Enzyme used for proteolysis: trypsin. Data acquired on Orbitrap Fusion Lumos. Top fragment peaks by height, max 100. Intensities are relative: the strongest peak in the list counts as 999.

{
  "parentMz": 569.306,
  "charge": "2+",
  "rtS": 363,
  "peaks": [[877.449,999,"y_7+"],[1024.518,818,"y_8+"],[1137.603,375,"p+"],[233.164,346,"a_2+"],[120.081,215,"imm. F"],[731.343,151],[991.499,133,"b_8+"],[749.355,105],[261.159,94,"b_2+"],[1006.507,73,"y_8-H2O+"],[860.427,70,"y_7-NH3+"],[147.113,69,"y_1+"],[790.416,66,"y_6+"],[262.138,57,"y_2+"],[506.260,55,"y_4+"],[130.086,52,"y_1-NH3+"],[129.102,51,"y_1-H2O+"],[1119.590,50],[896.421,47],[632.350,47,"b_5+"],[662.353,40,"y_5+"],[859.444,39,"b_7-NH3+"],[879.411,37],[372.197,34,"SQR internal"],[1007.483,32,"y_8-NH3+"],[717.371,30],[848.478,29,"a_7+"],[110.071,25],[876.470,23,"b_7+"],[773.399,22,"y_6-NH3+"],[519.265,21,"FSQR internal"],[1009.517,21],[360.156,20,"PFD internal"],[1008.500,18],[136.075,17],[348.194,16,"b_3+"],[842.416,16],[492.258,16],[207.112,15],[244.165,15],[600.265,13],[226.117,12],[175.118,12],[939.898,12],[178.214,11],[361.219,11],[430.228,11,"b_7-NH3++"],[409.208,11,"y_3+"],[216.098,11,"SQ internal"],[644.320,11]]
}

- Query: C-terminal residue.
  K = lysine.

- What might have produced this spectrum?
  IFSQRPFDK (99%)

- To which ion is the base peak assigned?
  Ion: y_7+. m/z: 877.449. Corresponds to the last 7 residues (SQRPFDK), charge 1+.